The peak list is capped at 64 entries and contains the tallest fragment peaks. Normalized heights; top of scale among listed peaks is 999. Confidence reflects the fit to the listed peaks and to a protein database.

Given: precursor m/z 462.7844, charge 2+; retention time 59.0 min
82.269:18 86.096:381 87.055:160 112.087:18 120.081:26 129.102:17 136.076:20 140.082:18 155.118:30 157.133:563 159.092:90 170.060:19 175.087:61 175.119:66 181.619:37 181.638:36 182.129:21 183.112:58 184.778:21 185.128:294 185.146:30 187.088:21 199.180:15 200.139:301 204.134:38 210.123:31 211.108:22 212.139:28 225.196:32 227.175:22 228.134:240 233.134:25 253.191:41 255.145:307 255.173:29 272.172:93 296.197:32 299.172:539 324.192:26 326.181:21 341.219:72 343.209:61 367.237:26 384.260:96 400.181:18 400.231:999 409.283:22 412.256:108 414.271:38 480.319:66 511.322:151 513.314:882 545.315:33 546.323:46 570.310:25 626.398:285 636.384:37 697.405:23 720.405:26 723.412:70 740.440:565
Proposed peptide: ALNLIGAPR
P(correct): 99%
Modified residues: none
Monoisotopic mass: 923.5553 Da
Error: -1.1 ppm
Explained intensity: 82%
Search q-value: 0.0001
Precursor neutral mass: 923.554 Da
Specificity: one end was not made by the enzyme
Residues whose order the peaks leave open: A1-L2
Peak annotations:
82.269 18 none
86.096 381 imm. L/I
87.055 160 imm. N
112.087 18 imm. R-NH3
120.081 26 none
129.102 17 none
136.076 20 none
140.082 18 none
155.118 30 none
157.133 563 a2
159.092 90 none
170.060 19 none
175.087 61 none
175.119 66 y1
181.619 37 none
181.638 36 none
182.129 21 none
183.112 58 none
184.778 21 none
185.128 294 b2
185.146 30 none
187.088 21 none
199.180 15 LI-CO internal
200.139 301 LN-CO internal
204.134 38 none
210.123 31 none
211.108 22 none
212.139 28 none
225.196 32 none
227.175 22 LI internal
228.134 240 LN internal
233.134 25 none
253.191 41 none
255.145 307 y2-NH3
255.173 29 none
272.172 93 y2
296.197 32 none
299.172 539 b3
324.192 26 none
326.181 21 y3-NH3
341.219 72 LNL internal
343.209 61 y3
367.237 26 none
384.260 96 a4
400.181 18 none
400.231 999 y4
409.283 22 none
412.256 108 b4
414.271 38 none
480.319 66 none
511.322 151 none
513.314 882 y5
545.315 33 none
546.323 46 none
570.310 25 none
626.398 285 y6
636.384 37 none
697.405 23 none
720.405 26 none
723.412 70 y7-NH3
740.440 565 y7

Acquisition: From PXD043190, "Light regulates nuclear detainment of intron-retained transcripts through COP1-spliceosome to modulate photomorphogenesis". Species: Arabidopsis thaliana. Proteolysis: trypsin. The instrument in this experiment was Orbitrap Fusion; ions were fragmented by HCD.